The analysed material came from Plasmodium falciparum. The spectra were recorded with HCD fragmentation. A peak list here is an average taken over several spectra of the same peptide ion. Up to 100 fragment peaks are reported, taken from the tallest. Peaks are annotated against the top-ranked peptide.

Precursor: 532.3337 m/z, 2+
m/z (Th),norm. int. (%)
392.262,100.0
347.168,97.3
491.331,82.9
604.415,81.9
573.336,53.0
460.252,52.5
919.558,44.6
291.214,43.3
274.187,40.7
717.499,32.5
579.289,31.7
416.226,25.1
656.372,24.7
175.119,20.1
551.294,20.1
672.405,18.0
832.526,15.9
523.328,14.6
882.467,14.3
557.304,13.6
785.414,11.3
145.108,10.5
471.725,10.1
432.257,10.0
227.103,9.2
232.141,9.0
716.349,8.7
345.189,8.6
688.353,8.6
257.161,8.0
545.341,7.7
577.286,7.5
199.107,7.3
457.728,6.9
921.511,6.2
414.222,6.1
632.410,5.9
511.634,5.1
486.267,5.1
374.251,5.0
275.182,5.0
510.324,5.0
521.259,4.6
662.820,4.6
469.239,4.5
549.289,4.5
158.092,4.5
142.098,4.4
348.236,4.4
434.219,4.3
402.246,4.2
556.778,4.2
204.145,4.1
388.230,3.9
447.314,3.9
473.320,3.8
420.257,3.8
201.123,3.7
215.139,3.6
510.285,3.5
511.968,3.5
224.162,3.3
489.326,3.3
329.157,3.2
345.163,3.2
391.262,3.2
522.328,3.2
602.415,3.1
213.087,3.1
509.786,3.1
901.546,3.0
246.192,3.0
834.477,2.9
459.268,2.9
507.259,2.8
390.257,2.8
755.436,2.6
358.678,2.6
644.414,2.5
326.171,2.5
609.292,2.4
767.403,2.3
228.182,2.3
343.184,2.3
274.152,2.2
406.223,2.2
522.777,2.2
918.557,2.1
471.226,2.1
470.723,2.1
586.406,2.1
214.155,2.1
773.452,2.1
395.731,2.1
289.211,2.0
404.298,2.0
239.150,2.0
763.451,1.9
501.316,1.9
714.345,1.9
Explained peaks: cleaved tag 145.108 | int(VT) 201.123 | a1 204.145 | b1 232.141 | y1-NH3 274.187 | y1 291.214 | b2-H2O 329.157 | b2 347.168 | y2-H2O 374.251 | y2 392.262 | a3 432.257 | b3 460.252 | y3-H2O 473.320 | y3 491.331 | precursor-H2O++ 523.328 | a4 545.341 | b4 573.336 | y4-H2O 586.406 | y4 604.415 | a5 644.414 | b5 672.405 | y5 717.499 | b6-H2O 755.436 | b6 773.452 | y6 832.526
Best match: (+144.10)-SDILVTK(+144.10) (firm)
Mods: an iTRAQ 4-plex tag on the N-terminus and an iTRAQ 4-plex tag on K7; Molecular formula: C42[13C]6H86N10[15N]2O14; Theoretical neutral mass: 1062.6528 Da; Share of listed intensity explained: 60%; Cleavages seen: 6 of 6